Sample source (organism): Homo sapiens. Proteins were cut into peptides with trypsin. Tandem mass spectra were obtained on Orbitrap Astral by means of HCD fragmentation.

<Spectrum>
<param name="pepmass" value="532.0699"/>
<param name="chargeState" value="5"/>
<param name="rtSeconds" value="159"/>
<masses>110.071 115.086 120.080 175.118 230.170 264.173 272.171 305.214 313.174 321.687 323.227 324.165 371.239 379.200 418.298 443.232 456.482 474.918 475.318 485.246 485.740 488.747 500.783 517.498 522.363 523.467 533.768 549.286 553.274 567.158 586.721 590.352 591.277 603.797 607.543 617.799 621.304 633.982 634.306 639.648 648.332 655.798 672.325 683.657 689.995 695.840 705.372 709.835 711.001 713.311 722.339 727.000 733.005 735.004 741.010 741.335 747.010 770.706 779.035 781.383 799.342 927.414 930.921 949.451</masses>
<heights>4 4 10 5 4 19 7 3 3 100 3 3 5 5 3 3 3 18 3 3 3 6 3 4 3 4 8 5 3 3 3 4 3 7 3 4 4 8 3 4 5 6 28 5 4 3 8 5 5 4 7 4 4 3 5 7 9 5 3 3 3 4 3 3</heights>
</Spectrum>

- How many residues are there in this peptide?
  A total of 20 residues.

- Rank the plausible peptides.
  [+304.2071]-LGDDEDREPSLRPDDDRVPR - 99%

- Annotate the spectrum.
  321.687: y5++
672.325: b15+++
264.173: y4++
474.918: y12+++
747.010: y19+++
633.982: b14+++
705.372: b4+
272.171: y2+
371.239: y3+
709.835: b10++
379.200: y6++
175.118: y1+
617.799: b8++
305.214: intact tag
475.318: b2+
553.274: b7++
418.298: b1+
313.174: y5-NH3++

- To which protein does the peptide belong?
  Eukaryotic translation initiation factor 3 subunit A (EIF3A, Q14152), residues 940 to 959.